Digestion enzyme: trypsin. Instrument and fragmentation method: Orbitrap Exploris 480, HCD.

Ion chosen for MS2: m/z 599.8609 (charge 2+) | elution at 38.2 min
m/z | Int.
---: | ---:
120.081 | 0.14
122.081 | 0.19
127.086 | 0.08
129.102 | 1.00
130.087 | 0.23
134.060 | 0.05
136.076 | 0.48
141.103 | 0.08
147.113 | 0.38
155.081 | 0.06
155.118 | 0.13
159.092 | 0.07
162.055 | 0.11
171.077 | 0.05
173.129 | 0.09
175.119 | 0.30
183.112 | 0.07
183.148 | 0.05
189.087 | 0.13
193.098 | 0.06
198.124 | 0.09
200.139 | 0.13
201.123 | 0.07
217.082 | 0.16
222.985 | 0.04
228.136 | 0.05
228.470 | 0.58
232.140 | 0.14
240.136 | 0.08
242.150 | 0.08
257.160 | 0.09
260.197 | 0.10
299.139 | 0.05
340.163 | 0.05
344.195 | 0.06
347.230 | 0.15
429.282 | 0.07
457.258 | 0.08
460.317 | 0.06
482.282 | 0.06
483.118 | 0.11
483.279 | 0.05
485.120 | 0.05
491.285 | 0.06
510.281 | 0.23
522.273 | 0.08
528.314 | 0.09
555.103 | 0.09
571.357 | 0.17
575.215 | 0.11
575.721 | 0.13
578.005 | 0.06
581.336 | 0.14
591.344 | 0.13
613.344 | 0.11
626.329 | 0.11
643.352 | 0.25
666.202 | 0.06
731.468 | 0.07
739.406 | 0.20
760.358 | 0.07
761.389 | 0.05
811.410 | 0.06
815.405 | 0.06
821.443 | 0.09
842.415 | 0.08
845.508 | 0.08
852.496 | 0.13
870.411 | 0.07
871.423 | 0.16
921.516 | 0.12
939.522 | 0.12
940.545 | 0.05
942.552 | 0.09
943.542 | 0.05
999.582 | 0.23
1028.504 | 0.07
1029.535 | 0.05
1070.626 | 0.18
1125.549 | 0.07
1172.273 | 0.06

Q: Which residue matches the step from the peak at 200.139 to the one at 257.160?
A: The observed gap, 57.021, agrees with the residue mass of glycine (G), 57.021.

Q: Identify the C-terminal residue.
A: Lysine (K).

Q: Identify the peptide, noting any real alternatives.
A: KAGPNASIISLK
Match probability: 99%

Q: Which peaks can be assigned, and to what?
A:
m/z 129.102: y1-H2O+
m/z 147.113: y1+
m/z 130.087: y1-NH3+
m/z 999.582: y10+
m/z 739.406: b8+
m/z 1070.626: y11+
m/z 347.230: y3+
m/z 200.139: b2+
m/z 591.344: parent-NH3++
m/z 852.496: b9+
m/z 939.522: b10+
m/z 921.516: b10-H2O+
m/z 626.329: b7+
m/z 260.197: y2+
m/z 942.552: y9+
m/z 257.160: b3+
m/z 240.136: b3-NH3+
m/z 522.273: b6-NH3+
m/z 845.508: y8+
m/z 183.112: b2-NH3+
m/z 731.468: y7+
m/z 460.317: y4+
m/z 491.285: y10-H2O++
m/z 340.163: internal AGPN

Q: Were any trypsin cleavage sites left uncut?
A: Cleavage was missed after K1, for a total of 1.